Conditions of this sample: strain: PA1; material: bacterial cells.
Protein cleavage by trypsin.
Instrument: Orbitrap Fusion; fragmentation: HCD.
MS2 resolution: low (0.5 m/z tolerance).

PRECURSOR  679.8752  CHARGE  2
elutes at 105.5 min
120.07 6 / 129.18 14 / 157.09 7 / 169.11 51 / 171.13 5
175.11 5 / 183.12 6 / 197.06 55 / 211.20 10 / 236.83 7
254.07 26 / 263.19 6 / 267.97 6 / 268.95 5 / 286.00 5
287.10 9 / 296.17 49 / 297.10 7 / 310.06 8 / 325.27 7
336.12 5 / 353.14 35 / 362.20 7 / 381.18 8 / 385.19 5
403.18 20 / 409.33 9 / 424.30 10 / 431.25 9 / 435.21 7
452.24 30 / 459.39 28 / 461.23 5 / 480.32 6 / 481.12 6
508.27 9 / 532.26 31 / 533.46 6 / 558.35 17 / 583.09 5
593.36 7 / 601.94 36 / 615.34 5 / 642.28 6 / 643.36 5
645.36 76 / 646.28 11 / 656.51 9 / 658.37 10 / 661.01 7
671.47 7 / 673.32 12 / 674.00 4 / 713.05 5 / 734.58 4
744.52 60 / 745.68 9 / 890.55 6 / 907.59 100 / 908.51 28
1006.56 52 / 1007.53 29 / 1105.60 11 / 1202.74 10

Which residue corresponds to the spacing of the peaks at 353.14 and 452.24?
Peak-to-peak difference 99.10; matches valine (V), residue mass 99.07.

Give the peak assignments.
| m/z | ion |
|---|---|
| 175.11 | y1 |
| 403.18 | y3 |
| 532.26 | y4 |
| 645.36 | y5 |
| 744.52 | y6 |
| 907.59 | y7 |
| 1006.56 | y8 |
| 1105.60 | y9 |
| 1202.74 | y10 |
| 601.94 | y10^2 |
| 254.07 | b2 |
| 353.14 | b3 |
| 452.24 | b4 |
| 615.34 | b5 |
| 385.19 | y3-H2O |
| 890.55 | y7-NH3 |
| 129.18 | a1 |
| 325.27 | a3 |
| 424.30 | a4 |
| 533.46 | y4 iso1 |
| 646.28 | y5 iso1 |
| 745.68 | y6 iso1 |
| 908.51 | y7 iso1 |
| 1007.53 | y8 iso1 |

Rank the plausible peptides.
[Carbamyl]-LPVVYVIENNR
Chance of being right: 85%
Other contenders: other, probability 15%

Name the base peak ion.
Peak at m/z 907.59, assigned y7: the last 7 residues (YVIENNR), charge 1+.

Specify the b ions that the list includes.
b2, b3, b4 and b5.

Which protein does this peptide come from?
Pyruvate dehydrogenase E1 component subunit alpha (pdhA, A0AAX3W968), residues 190 to 200.

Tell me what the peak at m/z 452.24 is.
It is b4 at m/z 452.24: the first 4 residues (LPVV), charge 1+.